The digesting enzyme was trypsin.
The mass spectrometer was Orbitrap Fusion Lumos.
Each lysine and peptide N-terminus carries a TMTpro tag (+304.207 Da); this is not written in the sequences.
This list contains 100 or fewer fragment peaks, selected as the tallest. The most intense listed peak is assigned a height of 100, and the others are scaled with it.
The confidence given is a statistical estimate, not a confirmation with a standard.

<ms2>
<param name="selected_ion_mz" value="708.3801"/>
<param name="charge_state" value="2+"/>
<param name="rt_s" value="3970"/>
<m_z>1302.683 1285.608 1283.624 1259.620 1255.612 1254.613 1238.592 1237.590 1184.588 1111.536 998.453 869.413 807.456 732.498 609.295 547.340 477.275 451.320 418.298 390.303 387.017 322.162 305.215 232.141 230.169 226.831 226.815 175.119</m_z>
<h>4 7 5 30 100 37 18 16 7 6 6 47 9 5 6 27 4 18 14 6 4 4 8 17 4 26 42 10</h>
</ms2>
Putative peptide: LEPYFTEGR
Match probability: 0.98
Could also be: none in contention
Mods: only the fixed ones | Chemical formula: C59[13C]7H99N13[15N]2O19 | Calculated monoisotopic mass: 1414.7417 Da | Mass error: +2.8 ppm | Share of listed intensity explained: 31% | Bond coverage: 5 of 8 | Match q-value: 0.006 | Stretches of unproven order: P3-Y4, F5-E7
Annotation:
- 175.119: y1
- 232.141: y2
- 305.215: intact tag
- 390.303: a1
- 418.298: b1
- 547.340: b2
- 609.295: y5
- 807.456: b4
- 869.413: y7
- 998.453: y8